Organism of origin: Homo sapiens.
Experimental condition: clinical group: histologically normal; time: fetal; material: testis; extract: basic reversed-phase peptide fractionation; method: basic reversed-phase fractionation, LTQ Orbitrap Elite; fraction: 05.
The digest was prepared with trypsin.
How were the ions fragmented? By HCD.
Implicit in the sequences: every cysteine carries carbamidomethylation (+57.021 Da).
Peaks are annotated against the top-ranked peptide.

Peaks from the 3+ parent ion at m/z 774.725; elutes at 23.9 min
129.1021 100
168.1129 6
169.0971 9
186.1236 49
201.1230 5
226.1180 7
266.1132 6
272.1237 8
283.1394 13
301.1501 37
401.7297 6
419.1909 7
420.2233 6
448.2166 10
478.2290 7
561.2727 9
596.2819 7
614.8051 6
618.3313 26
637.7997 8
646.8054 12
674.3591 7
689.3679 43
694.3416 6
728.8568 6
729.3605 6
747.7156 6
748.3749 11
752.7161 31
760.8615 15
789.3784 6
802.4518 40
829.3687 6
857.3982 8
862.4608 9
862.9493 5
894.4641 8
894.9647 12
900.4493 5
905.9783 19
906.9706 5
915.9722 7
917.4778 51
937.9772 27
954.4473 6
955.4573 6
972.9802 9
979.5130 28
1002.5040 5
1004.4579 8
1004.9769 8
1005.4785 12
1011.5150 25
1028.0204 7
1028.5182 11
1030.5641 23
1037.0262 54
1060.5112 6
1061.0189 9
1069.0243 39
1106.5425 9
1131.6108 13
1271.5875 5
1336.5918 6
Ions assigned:
618.3313	y5
689.3679	y6 +A
802.4518	y7 +I
401.7297	y7^2
917.4778	y8 +D
1030.5641	y9 +L
1131.6108	y10 +T
894.4641	y16^2
937.9772	y17^2 +S
1011.5150	y18^2 +F
1069.0243	y19^2 +D
186.1236	b2 +GK
301.1501	b3 +D
448.2166	b4 +F
748.3749	b7 +SGR
596.2819	b11^2
646.8054	b12^2 +T
760.8615	b14^2 +LD
129.1021	y1-H2O
900.4493	y8-NH3
862.4608	y16-CH4SO^2
905.9783	y17-CH4SO^2
979.5130	y18-CH4SO^2
1002.5040	y18-H2O^2
1037.0262	y19-CH4SO^2
1060.5112	y19-NH3^2
168.1129	b2-H2O
169.0971	b2-NH3
283.1394	b3-H2O
637.7997	b12-H2O^2
694.3416	b13-H2O^2
420.2233	a4
226.1180	internal PQ
478.2290	internal KDFS
894.9647	y16^2 M+1
1061.0189	y19-NH3^2 M+1
Leading candidate: GKDFSGRPQM[Oxidation]ATLDIASNNRK 99%
Monoisotopic mass: 2321.1546 Da
Matched intensity: 77%
Precursor neutral mass: 2321.153 Da
Order taken from the database: G1-K2, G6-R7, P8-A11, S17-K21